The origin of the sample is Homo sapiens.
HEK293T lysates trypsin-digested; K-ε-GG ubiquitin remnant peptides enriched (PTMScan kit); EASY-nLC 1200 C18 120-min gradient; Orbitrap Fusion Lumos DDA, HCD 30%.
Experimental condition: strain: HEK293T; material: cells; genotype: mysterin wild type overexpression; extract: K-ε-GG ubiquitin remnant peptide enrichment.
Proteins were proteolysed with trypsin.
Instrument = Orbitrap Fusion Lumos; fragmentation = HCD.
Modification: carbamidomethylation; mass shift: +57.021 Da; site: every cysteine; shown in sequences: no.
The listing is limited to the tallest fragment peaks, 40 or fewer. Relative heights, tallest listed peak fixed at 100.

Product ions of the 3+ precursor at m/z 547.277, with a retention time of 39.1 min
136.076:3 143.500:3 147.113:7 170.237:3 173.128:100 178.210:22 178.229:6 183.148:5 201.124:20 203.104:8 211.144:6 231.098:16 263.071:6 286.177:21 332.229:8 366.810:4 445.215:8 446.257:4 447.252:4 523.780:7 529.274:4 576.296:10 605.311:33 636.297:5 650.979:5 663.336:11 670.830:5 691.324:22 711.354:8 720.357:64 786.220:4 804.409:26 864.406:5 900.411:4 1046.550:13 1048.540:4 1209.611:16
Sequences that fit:
1. TVTEYK(+114.04)IDEDGKK	99%
Chemical formula: C70H114N18O27 | Intensity explained: 74% | Bonds covered: 9 of 12 | Organism: Homo sapiens | Measured neutral mass: 1638.809 Da | Order not fixed by the main ion series: T1-V2, T3-E4, G11-K12
What each peak is: 147.113 is y1, 332.229 is y3, 447.252 is y4, 576.296 is y5, 691.324 is y6, 804.409 is y7, 1046.550 is y8, 523.780 is y8++, 1209.611 is y9, 605.311 is y9++, 720.357 is y11++, 201.124 is b2, 711.354 is y11-H2O++, 173.128 is a2, 203.104 is internal TE-CO, 231.098 is internal TE, 636.297 is internal TEYK(+114.04), 136.076 is Imm-Y